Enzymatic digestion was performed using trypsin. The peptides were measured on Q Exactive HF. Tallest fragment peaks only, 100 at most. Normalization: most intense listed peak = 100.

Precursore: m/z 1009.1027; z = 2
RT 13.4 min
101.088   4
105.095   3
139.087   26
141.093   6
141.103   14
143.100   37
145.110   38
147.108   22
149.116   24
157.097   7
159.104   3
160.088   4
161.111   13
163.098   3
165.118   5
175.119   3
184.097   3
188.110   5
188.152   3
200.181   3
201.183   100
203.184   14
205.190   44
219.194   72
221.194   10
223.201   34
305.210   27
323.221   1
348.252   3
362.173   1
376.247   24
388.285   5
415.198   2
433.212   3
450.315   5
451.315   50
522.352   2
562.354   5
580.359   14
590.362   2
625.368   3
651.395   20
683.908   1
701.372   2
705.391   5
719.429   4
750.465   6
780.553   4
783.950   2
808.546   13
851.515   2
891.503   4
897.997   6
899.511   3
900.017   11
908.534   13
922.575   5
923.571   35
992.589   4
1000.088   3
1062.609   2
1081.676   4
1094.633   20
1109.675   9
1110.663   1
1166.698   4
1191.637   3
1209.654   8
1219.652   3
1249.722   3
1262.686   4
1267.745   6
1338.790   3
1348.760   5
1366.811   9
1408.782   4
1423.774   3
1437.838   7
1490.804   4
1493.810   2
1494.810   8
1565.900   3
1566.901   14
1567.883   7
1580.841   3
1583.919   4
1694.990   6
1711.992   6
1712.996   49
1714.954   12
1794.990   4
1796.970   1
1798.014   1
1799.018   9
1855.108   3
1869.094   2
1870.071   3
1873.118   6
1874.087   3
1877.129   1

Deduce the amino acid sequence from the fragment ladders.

Converting the precursor at m/z 1009.1027 (2+) to neutral mass gives 2016.191 Da.

Series: y; read from: C-terminus; start: water plus a proton (19.018):
y1 451.315: +432.297 = K(+304.21)
y2 580.359: +129.044 = E
y3 651.395: +71.036 = A
y4 750.465: +99.070 = V
y5 851.515: +101.050 = T
y6 908.534: +57.019 = G
y? 1094.633: +186.099 = a gap that fits W, or S + V (order open)
y? 1209.654: +115.021 = D
The gap from the last y ion to the whole peptide (MH+) is 807.54, which corresponds to a gap that fits A + K(+304.21), after taking off the terminal +304.21 (order open)

Take a proton (1.007) as the start and read the b series from the N-terminus:
b1 376.247: +375.240 = A with the terminal +304.21
b2 808.546: +432.299 = K(+304.21)
b3 923.571: +115.025 = D
b5 1109.675: +186.104 = a gap that fits S + V (order open)
b6 1166.698: +57.023 = G
b7 1267.745: +101.047 = T
b8 1366.811: +99.066 = V
b9 1437.838: +71.027 = A
Last b ion to whole peptide (MH+, less water): 561.35 = a gap that fits E + K(+304.21) (order open)

Result: (+304.21)-AK(+304.21)D(186.104 Da)GTVAEK(+304.21), incomplete where a mass is shown.

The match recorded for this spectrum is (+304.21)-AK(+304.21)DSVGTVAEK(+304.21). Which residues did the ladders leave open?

SV weighs 186.100, for the gap of 186.104.
Whole peptide: calculated 2016.198 Da, measured 2016.191.

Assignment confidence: 99%
Peak annotations:
y1 +K(+304.21): 451.315
y2 +E: 580.359
y3 +A: 651.395
y4 +V: 750.465
y5 +T: 851.515
y6 +G: 908.534
y8 +SV: 1094.633
y9 +D: 1209.654
b1 +(+304.21)-A: 376.247
b2 +K(+304.21): 808.546
b3 +D: 923.571
b5 +SV: 1109.675
b6 +G: 1166.698
b7 +T: 1267.745
b8 +V: 1366.811
b8^2: 683.908
b9 +A: 1437.838
b9^2: 719.429
b10 +E: 1566.901
b10^2: 783.950
y2-18: 562.354
y6-17: 891.503
y9-18: 1191.637
b4-18: 992.589
b7-18: 1249.722
b7-18^2: 625.368
a1: 348.252
a2: 780.553
a5: 1081.676
p-18^2: 1000.088
whole tag: 305.210